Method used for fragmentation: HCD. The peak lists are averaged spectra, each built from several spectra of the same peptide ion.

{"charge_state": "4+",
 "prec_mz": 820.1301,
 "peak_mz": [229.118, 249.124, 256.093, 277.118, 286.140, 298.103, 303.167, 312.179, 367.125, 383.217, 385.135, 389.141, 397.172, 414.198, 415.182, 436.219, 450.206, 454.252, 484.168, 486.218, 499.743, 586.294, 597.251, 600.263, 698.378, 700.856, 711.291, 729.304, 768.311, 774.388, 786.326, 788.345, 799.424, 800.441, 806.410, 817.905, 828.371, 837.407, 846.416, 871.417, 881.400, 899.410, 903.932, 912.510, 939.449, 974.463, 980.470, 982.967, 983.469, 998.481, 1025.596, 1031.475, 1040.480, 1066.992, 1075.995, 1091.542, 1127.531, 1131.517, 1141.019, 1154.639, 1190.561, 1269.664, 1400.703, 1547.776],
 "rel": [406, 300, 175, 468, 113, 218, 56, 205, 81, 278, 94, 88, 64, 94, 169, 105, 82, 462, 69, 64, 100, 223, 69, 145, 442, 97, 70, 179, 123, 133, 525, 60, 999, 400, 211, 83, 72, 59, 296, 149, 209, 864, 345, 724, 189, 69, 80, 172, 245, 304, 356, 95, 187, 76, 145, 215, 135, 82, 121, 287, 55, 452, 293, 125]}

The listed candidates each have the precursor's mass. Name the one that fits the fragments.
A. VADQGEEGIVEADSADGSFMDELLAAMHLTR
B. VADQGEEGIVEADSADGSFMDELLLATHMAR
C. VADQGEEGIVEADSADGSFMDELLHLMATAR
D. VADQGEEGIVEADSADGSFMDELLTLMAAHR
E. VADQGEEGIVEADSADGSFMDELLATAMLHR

Candidate D, VADQGEEGIVEADSADGSFMDELLTLMAAHR.

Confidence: 99%
Identified fragments: int. VE at 229.118, b3+ at 286.140, y2+ at 312.179, y3+ at 383.217, b4-NH3+ at 397.172, b4+ at 414.198, int. VEAD at 415.182, y4+ at 454.252, b6+ at 600.263, y6+ at 698.378, y12++ at 700.856, b7-H2O+ at 711.291, b7+ at 729.304, b8-H2O+ at 768.311, y13++ at 774.388, b8+ at 786.326, y7+ at 799.424, y7+ isotope at 800.441, y14++ at 817.905, y15-H2O++ at 837.407, y15++ at 846.416, a9+ at 871.417, b9-H2O+ at 881.400, b9+ at 899.410, y16++ at 903.932, y8+ at 912.510, y17++ at 939.449, b10-H2O+ at 980.470, y18++ at 982.967, y18++ isotope at 983.469, b10+ at 998.481, y9+ at 1025.596, y19-H2O++ at 1031.475, y19++ at 1040.480, y20-H2O++ at 1066.992, y20++ at 1075.995, b11+ at 1127.531, y21-H2O++ at 1131.517, y10+ at 1154.639, y11+ at 1269.664, y12+ at 1400.703, y13+ at 1547.776